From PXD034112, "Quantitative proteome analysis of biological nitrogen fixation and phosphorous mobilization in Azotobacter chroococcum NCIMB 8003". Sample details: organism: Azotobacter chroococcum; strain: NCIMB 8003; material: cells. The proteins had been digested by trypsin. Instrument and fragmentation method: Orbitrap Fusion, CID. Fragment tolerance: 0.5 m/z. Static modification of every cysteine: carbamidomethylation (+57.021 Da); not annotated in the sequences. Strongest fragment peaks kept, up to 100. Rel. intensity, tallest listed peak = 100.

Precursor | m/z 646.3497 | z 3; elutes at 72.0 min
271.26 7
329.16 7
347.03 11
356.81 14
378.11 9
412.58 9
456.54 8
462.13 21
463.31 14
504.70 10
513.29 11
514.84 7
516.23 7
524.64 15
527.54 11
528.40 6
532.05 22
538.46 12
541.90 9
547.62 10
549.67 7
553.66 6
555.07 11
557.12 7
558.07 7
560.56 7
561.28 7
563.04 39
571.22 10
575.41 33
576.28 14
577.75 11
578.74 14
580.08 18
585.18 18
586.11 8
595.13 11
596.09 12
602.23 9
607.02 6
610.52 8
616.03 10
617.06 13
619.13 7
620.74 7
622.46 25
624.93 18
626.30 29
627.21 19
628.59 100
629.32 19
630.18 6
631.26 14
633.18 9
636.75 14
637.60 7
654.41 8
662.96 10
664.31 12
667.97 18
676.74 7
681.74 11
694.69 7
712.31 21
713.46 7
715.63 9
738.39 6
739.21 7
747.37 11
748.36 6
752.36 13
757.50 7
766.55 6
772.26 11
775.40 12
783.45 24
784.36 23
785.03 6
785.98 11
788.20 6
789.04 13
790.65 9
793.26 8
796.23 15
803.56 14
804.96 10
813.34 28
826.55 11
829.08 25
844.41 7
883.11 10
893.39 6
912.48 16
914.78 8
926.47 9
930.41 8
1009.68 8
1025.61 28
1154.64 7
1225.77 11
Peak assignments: {"y3-H2O": 329.16, "y3": 347.03, "y6 2+": 356.81, "y4": 462.13, "b9 2+": 513.29, "y10 2+": 563.04, "y5": 575.41, "y5 13C": 576.28, "b10 2+": 577.75, "b12 2+": 681.74, "y6": 712.31, "y6 13C": 713.46, "b13 2+": 738.39, "y7": 783.45, "y14 2+": 790.65, "b14 2+ or b7-NH3": 796.23, "b7": 813.34, "y8": 912.48, "b8": 926.47, "b9": 1025.61, "b10": 1154.64, "b11": 1225.77}
Plausible peptides:
1. DIERLADLVEAHLDTAR 99%
Formula: C82H137N25O29
Error: +13.3 ppm
Neutral mass: 1936.027 Da
Order taken from the database: D1-E3, R4-D7, T15-R17